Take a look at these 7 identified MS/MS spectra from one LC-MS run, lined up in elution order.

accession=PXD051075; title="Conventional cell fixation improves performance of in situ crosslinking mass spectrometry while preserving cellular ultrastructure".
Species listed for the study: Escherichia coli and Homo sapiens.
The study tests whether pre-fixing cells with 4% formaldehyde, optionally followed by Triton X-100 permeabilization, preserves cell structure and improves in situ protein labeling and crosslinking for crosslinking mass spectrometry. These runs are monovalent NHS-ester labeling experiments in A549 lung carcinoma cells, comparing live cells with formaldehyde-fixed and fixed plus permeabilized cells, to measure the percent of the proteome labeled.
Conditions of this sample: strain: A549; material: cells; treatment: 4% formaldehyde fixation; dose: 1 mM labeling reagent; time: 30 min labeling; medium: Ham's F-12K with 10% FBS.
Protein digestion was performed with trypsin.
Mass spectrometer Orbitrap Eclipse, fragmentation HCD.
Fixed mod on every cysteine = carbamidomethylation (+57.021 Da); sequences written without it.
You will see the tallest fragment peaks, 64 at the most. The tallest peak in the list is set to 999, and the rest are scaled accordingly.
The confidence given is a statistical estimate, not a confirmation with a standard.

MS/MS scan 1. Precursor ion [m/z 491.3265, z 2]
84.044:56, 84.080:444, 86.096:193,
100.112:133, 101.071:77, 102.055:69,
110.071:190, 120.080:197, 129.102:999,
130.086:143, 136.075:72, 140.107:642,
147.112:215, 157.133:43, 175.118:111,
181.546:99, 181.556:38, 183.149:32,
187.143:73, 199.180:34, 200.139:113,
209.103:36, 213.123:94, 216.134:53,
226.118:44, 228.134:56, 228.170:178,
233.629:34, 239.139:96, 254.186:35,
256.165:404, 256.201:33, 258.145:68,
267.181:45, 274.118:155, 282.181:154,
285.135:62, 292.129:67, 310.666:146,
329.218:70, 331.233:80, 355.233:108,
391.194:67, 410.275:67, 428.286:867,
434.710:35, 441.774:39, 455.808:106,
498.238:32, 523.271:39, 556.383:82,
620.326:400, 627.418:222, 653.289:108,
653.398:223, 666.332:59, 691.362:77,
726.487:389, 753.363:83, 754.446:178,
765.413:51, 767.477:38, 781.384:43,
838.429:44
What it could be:
#1 AK(+56.03)VAKPK(+56.03)K [probable]
Labelled peaks:
84.044:56 unknown, 84.080:444 imm. K-NH3, 86.096:193 unknown,
100.112:133 unknown, 101.071:77 unknown, 102.055:69 unknown,
110.071:190 unknown, 120.080:197 unknown, 129.102:999 y1-H2O,
130.086:143 y1-NH3, 136.075:72 unknown, 140.107:642 unknown,
147.112:215 y1, 157.133:43 unknown, 175.118:111 unknown,
181.546:99 unknown, 181.556:38 unknown, 183.149:32 unknown,
187.143:73 unknown, 199.180:34 unknown, 200.139:113 unknown,
209.103:36 unknown, 213.123:94 unknown, 216.134:53 unknown,
226.118:44 unknown, 228.134:56 unknown, 228.170:178 a2,
233.629:34 unknown, 239.139:96 b2-NH3, 254.186:35 unknown,
256.165:404 b2, 256.201:33 unknown, 258.145:68 unknown,
267.181:45 unknown, 274.118:155 unknown, 282.181:154 unknown,
285.135:62 unknown, 292.129:67 unknown, 310.666:146 unknown,
329.218:70 unknown, 331.233:80 y2, 355.233:108 b3,
391.194:67 unknown, 410.275:67 y3-H2O, 428.286:867 y3,
434.710:35 unknown, 441.774:39 unknown, 455.808:106 y7 2+,
498.238:32 unknown, 523.271:39 unknown, 556.383:82 y4,
620.326:400 unknown, 627.418:222 y5, 653.289:108 unknown,
653.398:223 unknown, 666.332:59 unknown, 691.362:77 unknown,
726.487:389 y6, 753.363:83 unknown, 754.446:178 unknown,
765.413:51 unknown, 767.477:38 unknown, 781.384:43 unknown,
838.429:44 unknown

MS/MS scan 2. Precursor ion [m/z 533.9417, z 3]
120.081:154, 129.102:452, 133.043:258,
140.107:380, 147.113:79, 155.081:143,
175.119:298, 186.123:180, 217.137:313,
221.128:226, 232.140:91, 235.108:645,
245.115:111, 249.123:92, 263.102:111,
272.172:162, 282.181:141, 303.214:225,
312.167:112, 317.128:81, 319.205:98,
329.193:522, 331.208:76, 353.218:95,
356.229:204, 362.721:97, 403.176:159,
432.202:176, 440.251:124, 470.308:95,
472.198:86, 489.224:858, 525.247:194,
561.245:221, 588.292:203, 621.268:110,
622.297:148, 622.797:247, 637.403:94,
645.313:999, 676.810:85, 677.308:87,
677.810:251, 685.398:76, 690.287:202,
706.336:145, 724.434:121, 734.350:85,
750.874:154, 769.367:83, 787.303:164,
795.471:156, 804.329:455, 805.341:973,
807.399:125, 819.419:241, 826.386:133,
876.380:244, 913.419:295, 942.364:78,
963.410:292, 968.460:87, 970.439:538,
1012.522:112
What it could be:
#1 VGKAPK(+56.03)SACGVCPGR [probable]
Labelled peaks:
120.081:154 unknown, 129.102:452 a2, 133.043:258 imm. C(cam),
140.107:380 unknown, 147.113:79 unknown, 155.081:143 int PG,
175.119:298 y1, 186.123:180 int GK, 217.137:313 unknown,
221.128:226 unknown, 232.140:91 y2, 235.108:645 unknown,
245.115:111 y4 2+, 249.123:92 unknown, 263.102:111 unknown,
272.172:162 unknown, 282.181:141 int PK(+56.03), 303.214:225 unknown,
312.167:112 y3-NH3, 317.128:81 int CGV, 319.205:98 b6 2+,
329.193:522 y3, 331.208:76 unknown, 353.218:95 int APK(+56.03),
356.229:204 b4, 362.721:97 b7 2+, 403.176:159 y7 2+,
432.202:176 unknown, 440.251:124 int APK(+56.03)S, 470.308:95 unknown,
472.198:86 y4-NH3, 489.224:858 y4, 525.247:194 unknown,
561.245:221 unknown, 588.292:203 y5, 621.268:110 unknown,
622.297:148 unknown, 622.797:247 y11 2+, 637.403:94 b6,
645.313:999 y6, 676.810:85 unknown, 677.308:87 unknown,
677.810:251 unknown, 685.398:76 unknown, 690.287:202 unknown,
706.336:145 unknown, 724.434:121 b7, 734.350:85 unknown,
750.874:154 y14 2+, 769.367:83 unknown, 787.303:164 unknown,
795.471:156 b8, 804.329:455 unknown, 805.341:973 y7,
807.399:125 unknown, 819.419:241 unknown, 826.386:133 unknown,
876.380:244 y8, 913.419:295 unknown, 942.364:78 unknown,
963.410:292 y9, 968.460:87 unknown, 970.439:538 unknown,
1012.522:112 b10

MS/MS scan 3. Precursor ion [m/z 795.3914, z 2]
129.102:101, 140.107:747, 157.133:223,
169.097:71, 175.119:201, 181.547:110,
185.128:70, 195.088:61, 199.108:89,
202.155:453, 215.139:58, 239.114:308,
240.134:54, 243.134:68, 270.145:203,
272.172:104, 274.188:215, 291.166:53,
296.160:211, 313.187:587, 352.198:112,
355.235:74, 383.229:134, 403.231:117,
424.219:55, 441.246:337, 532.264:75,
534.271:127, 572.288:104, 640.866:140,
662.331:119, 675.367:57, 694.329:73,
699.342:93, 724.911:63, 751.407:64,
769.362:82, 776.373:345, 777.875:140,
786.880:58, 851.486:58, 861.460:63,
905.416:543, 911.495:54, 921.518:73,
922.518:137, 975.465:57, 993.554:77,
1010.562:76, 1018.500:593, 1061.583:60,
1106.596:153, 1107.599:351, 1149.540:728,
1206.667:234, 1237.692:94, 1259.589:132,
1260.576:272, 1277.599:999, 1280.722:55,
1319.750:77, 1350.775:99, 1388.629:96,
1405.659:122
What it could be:
#1 K(+56.03)QQMLENQMEVR [probable]
Labelled peaks:
129.102:101 unknown, 140.107:747 unknown, 157.133:223 a1,
169.097:71 unknown, 175.119:201 y1, 181.547:110 unknown,
185.128:70 unknown, 195.088:61 unknown, 199.108:89 unknown,
202.155:453 unknown, 215.139:58 int LE-CO, 239.114:308 unknown,
240.134:54 unknown, 243.134:68 int LE, 270.145:203 unknown,
272.172:104 unknown, 274.188:215 y2, 291.166:53 unknown,
296.160:211 b2-NH3, 313.187:587 b2, 352.198:112 unknown,
355.235:74 unknown, 383.229:134 unknown, 403.231:117 y3,
424.219:55 b3-NH3, 441.246:337 b3, 532.264:75 unknown,
534.271:127 y4, 572.288:104 b4, 640.866:140 unknown,
662.331:119 y5, 675.367:57 unknown, 694.329:73 y11-H2O 2+,
699.342:93 unknown, 724.911:63 unknown, 751.407:64 unknown,
769.362:82 unknown, 776.373:345 y6, 777.875:140 unknown,
786.880:58 precursor-NH3 2+, 851.486:58 unknown, 861.460:63 unknown,
905.416:543 y7, 911.495:54 unknown, 921.518:73 unknown,
922.518:137 unknown, 975.465:57 unknown, 993.554:77 unknown,
1010.562:76 unknown, 1018.500:593 y8, 1061.583:60 unknown,
1106.596:153 unknown, 1107.599:351 unknown, 1149.540:728 y9,
1206.667:234 unknown, 1237.692:94 unknown, 1259.589:132 y10-H2O,
1260.576:272 y10-NH3, 1277.599:999 y10, 1280.722:55 unknown,
1319.750:77 unknown, 1350.775:99 unknown, 1388.629:96 y11-NH3,
1405.659:122 y11

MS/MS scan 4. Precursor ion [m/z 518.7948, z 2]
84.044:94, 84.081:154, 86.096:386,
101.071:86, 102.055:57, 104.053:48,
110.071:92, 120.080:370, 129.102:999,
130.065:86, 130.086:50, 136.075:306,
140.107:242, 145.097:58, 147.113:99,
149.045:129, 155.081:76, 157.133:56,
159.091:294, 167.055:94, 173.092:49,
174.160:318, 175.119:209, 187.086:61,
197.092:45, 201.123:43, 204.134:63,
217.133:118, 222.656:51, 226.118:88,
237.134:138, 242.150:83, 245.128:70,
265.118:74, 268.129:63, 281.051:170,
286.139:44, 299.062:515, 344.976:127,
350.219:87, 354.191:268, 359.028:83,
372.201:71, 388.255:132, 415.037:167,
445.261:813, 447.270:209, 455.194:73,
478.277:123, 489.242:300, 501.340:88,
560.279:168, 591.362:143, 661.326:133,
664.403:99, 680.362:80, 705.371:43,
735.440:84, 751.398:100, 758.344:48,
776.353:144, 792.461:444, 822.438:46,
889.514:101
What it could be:
#1 FPGAYLK(+56.03)GK [probable]
Labelled peaks:
84.044:94 unknown, 84.081:154 imm. K-NH3, 86.096:386 imm. L/I,
101.071:86 unknown, 102.055:57 unknown, 104.053:48 unknown,
110.071:92 unknown, 120.080:370 imm. F, 129.102:999 y1-H2O,
130.065:86 unknown, 130.086:50 y1-NH3, 136.075:306 imm. Y,
140.107:242 unknown, 145.097:58 unknown, 147.113:99 y1,
149.045:129 unknown, 155.081:76 unknown, 157.133:56 unknown,
159.091:294 unknown, 167.055:94 unknown, 173.092:49 unknown,
174.160:318 unknown, 175.119:209 unknown, 187.086:61 unknown,
197.092:45 unknown, 201.123:43 unknown, 204.134:63 y2,
217.133:118 a2, 222.656:51 unknown, 226.118:88 int PGA,
237.134:138 unknown, 242.150:83 unknown, 245.128:70 b2,
265.118:74 unknown, 268.129:63 unknown, 281.051:170 unknown,
286.139:44 unknown, 299.062:515 unknown, 344.976:127 unknown,
350.219:87 unknown, 354.191:268 unknown, 359.028:83 unknown,
372.201:71 unknown, 388.255:132 y3, 415.037:167 unknown,
445.261:813 y8 2+, 447.270:209 unknown, 455.194:73 unknown,
478.277:123 unknown, 489.242:300 unknown, 501.340:88 y4,
560.279:168 unknown, 591.362:143 unknown, 661.326:133 unknown,
664.403:99 y5, 680.362:80 unknown, 705.371:43 unknown,
735.440:84 y6, 751.398:100 unknown, 758.344:48 unknown,
776.353:144 unknown, 792.461:444 y7, 822.438:46 unknown,
889.514:101 y8

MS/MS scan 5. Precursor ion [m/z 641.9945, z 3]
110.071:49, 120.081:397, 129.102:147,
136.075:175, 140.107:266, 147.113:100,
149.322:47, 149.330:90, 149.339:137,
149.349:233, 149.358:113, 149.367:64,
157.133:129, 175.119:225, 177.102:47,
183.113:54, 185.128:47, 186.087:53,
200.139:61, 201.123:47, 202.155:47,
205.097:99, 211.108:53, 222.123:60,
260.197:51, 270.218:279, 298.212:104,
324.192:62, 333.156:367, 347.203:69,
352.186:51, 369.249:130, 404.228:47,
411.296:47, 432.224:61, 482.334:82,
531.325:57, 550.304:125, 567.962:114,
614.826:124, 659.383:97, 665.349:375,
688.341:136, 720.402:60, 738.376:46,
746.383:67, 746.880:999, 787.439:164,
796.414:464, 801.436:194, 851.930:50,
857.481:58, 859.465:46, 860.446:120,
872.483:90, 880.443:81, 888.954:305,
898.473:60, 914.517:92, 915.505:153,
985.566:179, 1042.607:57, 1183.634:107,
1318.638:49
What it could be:
#1 FGQVYTEAK(+56.03)RPPGFDR [probable]
Labelled peaks:
110.071:49 unknown, 120.081:397 imm. F, 129.102:147 unknown,
136.075:175 imm. Y, 140.107:266 unknown, 147.113:100 unknown,
149.322:47 unknown, 149.330:90 unknown, 149.339:137 unknown,
149.349:233 unknown, 149.358:113 unknown, 149.367:64 unknown,
157.133:129 unknown, 175.119:225 y1, 177.102:47 a2,
183.113:54 unknown, 185.128:47 unknown, 186.087:53 int GQ,
200.139:61 unknown, 201.123:47 unknown, 202.155:47 unknown,
205.097:99 b2, 211.108:53 unknown, 222.123:60 unknown,
260.197:51 unknown, 270.218:279 unknown, 298.212:104 unknown,
324.192:62 unknown, 333.156:367 b3, 347.203:69 unknown,
352.186:51 unknown, 369.249:130 unknown, 404.228:47 a4,
411.296:47 unknown, 432.224:61 b4, 482.334:82 unknown,
531.325:57 unknown, 550.304:125 y9 2+, 567.962:114 unknown,
614.826:124 y10 2+, 659.383:97 unknown, 665.349:375 y11 2+,
688.341:136 y6, 720.402:60 unknown, 738.376:46 unknown,
746.383:67 unknown, 746.880:999 y12 2+, 787.439:164 unknown,
796.414:464 y13 2+, 801.436:194 unknown, 851.930:50 y14-NH3 2+,
857.481:58 unknown, 859.465:46 unknown, 860.446:120 y14 2+,
872.483:90 unknown, 880.443:81 y15-NH3 2+, 888.954:305 y15 2+,
898.473:60 unknown, 914.517:92 unknown, 915.505:153 unknown,
985.566:179 unknown, 1042.607:57 unknown, 1183.634:107 unknown,
1318.638:49 unknown

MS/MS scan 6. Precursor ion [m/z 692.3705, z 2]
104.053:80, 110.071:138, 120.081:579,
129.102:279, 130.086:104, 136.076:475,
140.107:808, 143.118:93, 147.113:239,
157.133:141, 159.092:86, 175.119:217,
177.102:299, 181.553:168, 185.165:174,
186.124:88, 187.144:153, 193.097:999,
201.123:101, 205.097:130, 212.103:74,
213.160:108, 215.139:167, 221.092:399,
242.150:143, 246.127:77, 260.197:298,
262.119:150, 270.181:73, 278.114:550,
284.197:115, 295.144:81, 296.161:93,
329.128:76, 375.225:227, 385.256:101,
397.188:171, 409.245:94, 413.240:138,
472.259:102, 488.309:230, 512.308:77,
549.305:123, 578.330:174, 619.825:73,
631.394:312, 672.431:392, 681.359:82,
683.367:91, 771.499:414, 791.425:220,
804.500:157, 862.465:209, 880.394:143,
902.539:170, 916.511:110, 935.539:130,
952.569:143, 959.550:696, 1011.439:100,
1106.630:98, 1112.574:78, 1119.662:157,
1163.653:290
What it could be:
#1 GYGFGMVK(+56.03)IDLK [probable]
Labelled peaks:
104.053:80 imm. M, 110.071:138 unknown, 120.081:579 imm. F,
129.102:279 y1-H2O, 130.086:104 y1-NH3, 136.076:475 imm. Y,
140.107:808 unknown, 143.118:93 unknown, 147.113:239 y1,
157.133:141 unknown, 159.092:86 unknown, 175.119:217 unknown,
177.102:299 int GF-CO, 181.553:168 unknown, 185.165:174 unknown,
186.124:88 unknown, 187.144:153 unknown, 193.097:999 a2,
201.123:101 unknown, 205.097:130 int GF, 212.103:74 unknown,
213.160:108 unknown, 215.139:167 unknown, 221.092:399 b2,
242.150:143 unknown, 246.127:77 unknown, 260.197:298 y2,
262.119:150 int GFG, 270.181:73 unknown, 278.114:550 b3,
284.197:115 int VK(+56.03), 295.144:81 unknown, 296.161:93 unknown,
329.128:76 unknown, 375.225:227 y3, 385.256:101 unknown,
397.188:171 unknown, 409.245:94 unknown, 413.240:138 int K(+56.03)ID,
472.259:102 int GMVK(+56.03), 488.309:230 y4, 512.308:77 int VK(+56.03)ID,
549.305:123 unknown, 578.330:174 unknown, 619.825:73 unknown,
631.394:312 unknown, 672.431:392 y5, 681.359:82 unknown,
683.367:91 precursor-H2O 2+, 771.499:414 y6, 791.425:220 unknown,
804.500:157 unknown, 862.465:209 unknown, 880.394:143 unknown,
902.539:170 y7, 916.511:110 unknown, 935.539:130 unknown,
952.569:143 unknown, 959.550:696 unknown, 1011.439:100 unknown,
1106.630:98 y9, 1112.574:78 unknown, 1119.662:157 unknown,
1163.653:290 y10

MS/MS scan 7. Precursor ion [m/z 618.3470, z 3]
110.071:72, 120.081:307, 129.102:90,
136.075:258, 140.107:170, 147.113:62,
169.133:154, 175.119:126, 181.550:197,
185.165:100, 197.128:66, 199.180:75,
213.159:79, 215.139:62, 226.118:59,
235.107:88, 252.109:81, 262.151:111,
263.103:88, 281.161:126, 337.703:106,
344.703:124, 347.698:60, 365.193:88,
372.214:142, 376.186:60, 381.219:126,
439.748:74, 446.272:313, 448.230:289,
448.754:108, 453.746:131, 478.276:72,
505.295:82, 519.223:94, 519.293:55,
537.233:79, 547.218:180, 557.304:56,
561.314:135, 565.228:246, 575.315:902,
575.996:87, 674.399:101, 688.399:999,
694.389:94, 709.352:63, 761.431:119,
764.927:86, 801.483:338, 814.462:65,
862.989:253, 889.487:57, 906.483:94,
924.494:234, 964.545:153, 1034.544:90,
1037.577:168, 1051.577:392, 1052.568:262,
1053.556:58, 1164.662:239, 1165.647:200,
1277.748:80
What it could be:
#1 GAPVGGHILSYLLEK(+56.03)SR [probable]
Labelled peaks:
110.071:72 imm. H, 120.081:307 unknown, 129.102:90 unknown,
136.075:258 imm. Y, 140.107:170 unknown, 147.113:62 unknown,
169.133:154 int PV-CO, 175.119:126 y1, 181.550:197 unknown,
185.165:100 unknown, 197.128:66 int PV, 199.180:75 unknown,
213.159:79 unknown, 215.139:62 unknown, 226.118:59 b3,
235.107:88 unknown, 252.109:81 int GGH, 262.151:111 y2,
263.103:88 unknown, 281.161:126 unknown, 337.703:106 unknown,
344.703:124 y5 2+, 347.698:60 unknown, 365.193:88 int GGHI,
372.214:142 unknown, 376.186:60 unknown, 381.219:126 unknown,
439.748:74 unknown, 446.272:313 y3, 448.230:289 int PVGGH,
448.754:108 unknown, 453.746:131 unknown, 478.276:72 unknown,
505.295:82 unknown, 519.223:94 unknown, 519.293:55 unknown,
537.233:79 unknown, 547.218:180 unknown, 557.304:56 y4-H2O,
561.314:135 int PVGGHI, 565.228:246 unknown, 575.315:902 y4,
575.996:87 unknown, 674.399:101 unknown, 688.399:999 y5,
694.389:94 unknown, 709.352:63 unknown, 761.431:119 unknown,
764.927:86 y13 2+, 801.483:338 y6, 814.462:65 y14 2+,
862.989:253 y15 2+, 889.487:57 b10, 906.483:94 unknown,
924.494:234 unknown, 964.545:153 y7, 1034.544:90 b11-H2O,
1037.577:168 unknown, 1051.577:392 y8, 1052.568:262 unknown,
1053.556:58 unknown, 1164.662:239 y9, 1165.647:200 unknown,
1277.748:80 y10